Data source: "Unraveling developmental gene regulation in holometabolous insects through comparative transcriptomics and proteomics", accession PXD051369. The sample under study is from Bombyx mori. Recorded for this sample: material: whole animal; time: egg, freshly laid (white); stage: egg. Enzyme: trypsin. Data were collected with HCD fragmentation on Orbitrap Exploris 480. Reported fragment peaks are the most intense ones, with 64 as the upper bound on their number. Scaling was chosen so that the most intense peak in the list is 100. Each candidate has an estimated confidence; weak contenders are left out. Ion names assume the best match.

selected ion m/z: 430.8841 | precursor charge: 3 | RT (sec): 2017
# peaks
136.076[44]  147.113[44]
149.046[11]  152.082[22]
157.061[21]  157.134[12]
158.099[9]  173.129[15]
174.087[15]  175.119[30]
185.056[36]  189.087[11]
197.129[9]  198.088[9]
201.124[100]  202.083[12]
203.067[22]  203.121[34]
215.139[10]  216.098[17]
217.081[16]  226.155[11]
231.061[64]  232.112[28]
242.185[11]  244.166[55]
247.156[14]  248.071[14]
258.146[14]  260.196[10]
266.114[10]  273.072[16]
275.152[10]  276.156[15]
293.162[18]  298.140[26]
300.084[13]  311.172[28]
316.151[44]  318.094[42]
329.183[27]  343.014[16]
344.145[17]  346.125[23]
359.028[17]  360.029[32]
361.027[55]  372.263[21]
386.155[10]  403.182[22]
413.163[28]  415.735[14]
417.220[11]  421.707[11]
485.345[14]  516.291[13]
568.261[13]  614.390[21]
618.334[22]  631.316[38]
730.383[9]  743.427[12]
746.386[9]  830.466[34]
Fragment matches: y1 = 147.113, a2 = 174.087, b2-NH3 = 185.056, b2 = 202.083, y2-H2O = 226.155, y2 = 244.166, y3 = 372.263, y7^2 = 415.735, y4 = 485.345, y5 = 614.390, y6 = 743.427, y7 = 830.466
Assignment: NSC[Carbamidomethyl]VSEEIKPK 0.99
Modified residues: carbamidomethylation on C3 | Theoretical neutral mass: 1289.6286 Da | Precursor error: +1.5 ppm | Explained intensity: 20% | Bonds covered: 8 of 10 | Protein: Protein SGT1 homolog (101742272, A0A8R2AQA2) | Residues: 7-17 | Precursor neutral mass: 1289.630 Da | Order taken from the database: N1-S2, C3-V4
Probable co-eluting peptide: MVDVGGQR [z=2] - y1 = 175.119, y4 = 417.220, y5 = 516.291, y6 = 631.316, y7 = 730.383